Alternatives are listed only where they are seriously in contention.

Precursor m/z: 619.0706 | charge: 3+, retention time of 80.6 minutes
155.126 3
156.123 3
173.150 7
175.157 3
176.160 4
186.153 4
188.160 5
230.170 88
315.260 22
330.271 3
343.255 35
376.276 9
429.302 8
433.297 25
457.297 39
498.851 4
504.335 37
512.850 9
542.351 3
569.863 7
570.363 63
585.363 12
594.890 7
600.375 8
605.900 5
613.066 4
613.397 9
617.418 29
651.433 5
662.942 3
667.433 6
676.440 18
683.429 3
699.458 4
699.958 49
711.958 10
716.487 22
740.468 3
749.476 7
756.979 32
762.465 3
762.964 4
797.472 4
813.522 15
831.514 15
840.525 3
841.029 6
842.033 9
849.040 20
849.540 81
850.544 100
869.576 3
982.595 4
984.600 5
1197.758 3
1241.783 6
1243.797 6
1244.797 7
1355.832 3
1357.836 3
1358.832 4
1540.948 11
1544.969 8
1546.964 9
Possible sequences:
1. (+229.16)-LNPLK(+229.16)DVLAGK(+229.16) - near certain, 99%
Monoisotopic mass: 1854.1911 Da
Precursor mass error: -0.6 ppm
From protein: Amidophosphoribosyltransferase (purF, Q55038)
Protein positions: 361-371
Taxon: Synechococcus elongatus
Observed mass: 1854.190 Da
Residues whose order the peaks leave open: none
Assigned peaks: 230.170 [cleaved tag], 570.363 [b6++], 699.958 [y9++], 457.297 [b2], 504.335 [y3], 343.255 [b1], 756.979 [y10++], 617.418 [y4], 433.297 [y2], 315.260 [a1], 716.487 [y5], 676.440 [b8++], 831.514 [y6], 711.958 [b9++], 512.850 [b5++], 376.276 [y1], 613.397 [prec-NH3+++], 429.302 [a2], 594.890 [y7++], 667.433 [b4], 651.433 [y8++], 699.458 [y5-NH3], 613.066 [prec-H2O+++], 683.429 [int PLK(+229.16)D], 740.468 [b10++]

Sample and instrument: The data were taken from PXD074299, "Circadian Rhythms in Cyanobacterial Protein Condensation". Sample source (organism): Synechococcus elongatus PCC 7942 = FACHB-805. Experimental condition: strain: PCC 7942; time: dusk; extract: soluble supernatant fraction. Protein cleavage by trypsin. Measured on Orbitrap Fusion Lumos (HCD).